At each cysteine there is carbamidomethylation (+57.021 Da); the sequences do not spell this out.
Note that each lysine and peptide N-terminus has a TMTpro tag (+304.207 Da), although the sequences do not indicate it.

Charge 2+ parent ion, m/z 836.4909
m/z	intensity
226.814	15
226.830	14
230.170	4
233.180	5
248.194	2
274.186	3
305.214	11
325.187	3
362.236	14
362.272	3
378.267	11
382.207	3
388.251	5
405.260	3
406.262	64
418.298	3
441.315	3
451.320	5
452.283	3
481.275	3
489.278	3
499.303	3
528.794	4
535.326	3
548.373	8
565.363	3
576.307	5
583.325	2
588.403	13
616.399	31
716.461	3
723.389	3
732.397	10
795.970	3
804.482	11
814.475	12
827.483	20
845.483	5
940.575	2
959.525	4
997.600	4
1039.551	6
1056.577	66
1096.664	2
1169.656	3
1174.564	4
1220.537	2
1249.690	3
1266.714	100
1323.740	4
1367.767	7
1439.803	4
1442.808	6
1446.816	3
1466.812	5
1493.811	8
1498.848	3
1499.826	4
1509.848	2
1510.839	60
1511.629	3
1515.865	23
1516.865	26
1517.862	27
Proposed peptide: TPIPNLGVSNTVR [high]
Modified residues: only the fixed ones
Chemical formula: C67[13C]7H127N19[15N]2O22
Theoretical neutral mass: 1670.9640 Da
Bonds covered: 10 of 12
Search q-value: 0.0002
Source protein: Putative short-chain dehydrogenase/reductase (Bd0506, Q6MQG2)
Order not fixed by the main ion series: N10-T11, V12-R13
Ions assigned:
| m/z | ion |
|---|---|
| 274.19 | y2 +VR |
| 489.28 | y4 +NT |
| 576.31 | y5 +S |
| 732.40 | y7 +GV |
| 845.48 | y8 +L |
| 959.53 | y9 +N |
| 1056.58 | y10 +P |
| 528.79 | y10++ |
| 1169.66 | y11 +I |
| 1266.71 | y12 +P |
| 406.26 | b1 +T |
| 616.40 | b3 +PI |
| 827.48 | b5 +PN |
| 940.58 | b6 +L |
| 997.60 | b7 +G |
| 1096.66 | b8 +V |
| 1039.55 | y10-NH3 |
| 1249.69 | y12-NH3 |
| 378.27 | a1 |
| 588.40 | a3 |
| 325.19 | internal IPN |
| 382.21 | internal PNLG |
| 481.28 | internal PNLGV |
| 535.33 | internal PIPNL |
| 305.21 | cleaved tag |

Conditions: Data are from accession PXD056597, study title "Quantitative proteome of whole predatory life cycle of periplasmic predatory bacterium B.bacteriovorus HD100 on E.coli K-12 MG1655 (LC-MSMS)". This one is from Bdellovibrio bacteriovorus HD100. Recorded for this sample: strain: HD100 and K-12 MG1655; material: cell pellet; genotype: wild type; medium: Ca/HEPES buffer. Peptides were generated by digestion with trypsin. The data come from Orbitrap Fusion Lumos.